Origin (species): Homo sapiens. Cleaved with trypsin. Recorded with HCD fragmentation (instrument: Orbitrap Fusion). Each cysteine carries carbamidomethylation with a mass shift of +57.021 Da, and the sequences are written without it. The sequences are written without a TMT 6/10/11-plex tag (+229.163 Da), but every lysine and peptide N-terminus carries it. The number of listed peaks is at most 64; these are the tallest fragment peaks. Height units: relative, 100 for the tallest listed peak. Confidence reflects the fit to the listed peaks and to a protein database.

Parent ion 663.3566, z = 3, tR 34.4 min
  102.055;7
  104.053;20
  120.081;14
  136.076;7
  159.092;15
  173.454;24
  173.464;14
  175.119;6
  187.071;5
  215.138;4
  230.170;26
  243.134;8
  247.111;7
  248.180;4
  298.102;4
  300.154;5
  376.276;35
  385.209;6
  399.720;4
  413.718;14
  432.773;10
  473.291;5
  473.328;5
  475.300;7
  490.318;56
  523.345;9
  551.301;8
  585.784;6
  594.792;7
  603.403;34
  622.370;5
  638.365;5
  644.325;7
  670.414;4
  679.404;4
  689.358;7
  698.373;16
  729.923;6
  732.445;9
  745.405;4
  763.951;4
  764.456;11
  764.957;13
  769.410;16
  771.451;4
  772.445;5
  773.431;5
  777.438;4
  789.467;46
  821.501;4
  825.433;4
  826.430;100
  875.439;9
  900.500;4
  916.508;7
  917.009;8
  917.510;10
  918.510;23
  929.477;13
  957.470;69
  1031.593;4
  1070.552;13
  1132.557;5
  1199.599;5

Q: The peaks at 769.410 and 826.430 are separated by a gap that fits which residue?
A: Here the gap is 57.020, a match for glycine (G) with its residue mass of 57.021.

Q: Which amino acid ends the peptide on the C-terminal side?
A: That is lysine (K).

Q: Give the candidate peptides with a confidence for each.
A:
- SSFFAGMLEGELNK: 0.99

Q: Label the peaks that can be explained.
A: {"b6": 826.430, "b7": 957.470, "y2": 490.318, "y5": 789.467, "y1": 376.276, "y3": 603.403, "tag ion": 230.170, "y6": 918.510, "Imm-M": 104.053, "b5": 769.410, "b4": 698.373, "Imm-F": 120.081, "b8": 1070.552, "a7": 929.477, "y4": 732.445, "b3": 551.301, "LE internal": 243.134, "Imm-E": 102.055, "EG internal": 187.071, "y2-NH3": 473.291, "b9": 1199.599, "y5-NH3": 772.445, "LEG internal": 300.154, "y5-H2O": 771.451, "y7": 1031.593, "LE-CO internal": 215.138, "y6-H2O": 900.500}

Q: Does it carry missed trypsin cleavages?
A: No.

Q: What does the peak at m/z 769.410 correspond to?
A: At m/z 769.410 the ion is b5, which denotes the first 5 residues (SSFFA), charge 1+.

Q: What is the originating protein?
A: Fibronectin type III domain-containing protein 8 (FNDC8, Q8TC99), residues 107 to 120.

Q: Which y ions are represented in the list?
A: y1, y2, y3, y4, y5, y6 and y7.